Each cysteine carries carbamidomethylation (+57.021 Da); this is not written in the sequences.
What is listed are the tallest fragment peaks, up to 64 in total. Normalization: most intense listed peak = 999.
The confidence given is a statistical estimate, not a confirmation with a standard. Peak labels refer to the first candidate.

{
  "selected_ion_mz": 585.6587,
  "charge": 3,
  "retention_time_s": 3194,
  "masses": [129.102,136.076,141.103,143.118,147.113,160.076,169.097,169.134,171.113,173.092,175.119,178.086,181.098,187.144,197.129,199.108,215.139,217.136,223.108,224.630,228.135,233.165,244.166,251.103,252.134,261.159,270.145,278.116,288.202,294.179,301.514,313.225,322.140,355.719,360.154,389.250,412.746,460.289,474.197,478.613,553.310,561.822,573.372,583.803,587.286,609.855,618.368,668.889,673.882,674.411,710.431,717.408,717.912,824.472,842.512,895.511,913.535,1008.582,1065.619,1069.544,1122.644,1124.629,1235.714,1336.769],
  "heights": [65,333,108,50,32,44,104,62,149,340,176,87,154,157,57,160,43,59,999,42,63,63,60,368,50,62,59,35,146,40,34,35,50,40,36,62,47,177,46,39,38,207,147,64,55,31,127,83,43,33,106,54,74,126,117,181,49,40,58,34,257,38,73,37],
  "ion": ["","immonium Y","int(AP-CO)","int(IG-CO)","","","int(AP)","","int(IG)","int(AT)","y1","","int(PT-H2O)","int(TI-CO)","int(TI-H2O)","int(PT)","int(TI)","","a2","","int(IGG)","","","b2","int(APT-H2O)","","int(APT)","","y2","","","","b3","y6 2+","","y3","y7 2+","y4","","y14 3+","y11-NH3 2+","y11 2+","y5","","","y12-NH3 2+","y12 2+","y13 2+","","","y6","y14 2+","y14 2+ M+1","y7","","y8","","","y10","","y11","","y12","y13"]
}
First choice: SYAPTIGGLANHLATLR
Certainty: firm, 99%
Mods: none; Elemental formula: C78H127N23O23; Monoisotopic mass: 1753.9475 Da; Error: +3.8 ppm; Intensity explained: 81%; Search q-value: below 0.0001; Protein: 1-deoxy-D-xylulose-5-phosphate synthase (dxs, A0ABY6ILQ8); Residues: 175-191; Taxon: Streptomyces peucetius; Neutral mass: 1753.954 Da; Order not fixed by the main ion series: S1-Y2, G8-L9

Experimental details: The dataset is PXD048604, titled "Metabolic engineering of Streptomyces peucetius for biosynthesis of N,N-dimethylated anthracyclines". Organism: Streptomyces peucetius subsp. caesius. The proteins had been digested by trypsin. Tandem mass spectra were obtained on Q Exactive HF by means of HCD fragmentation.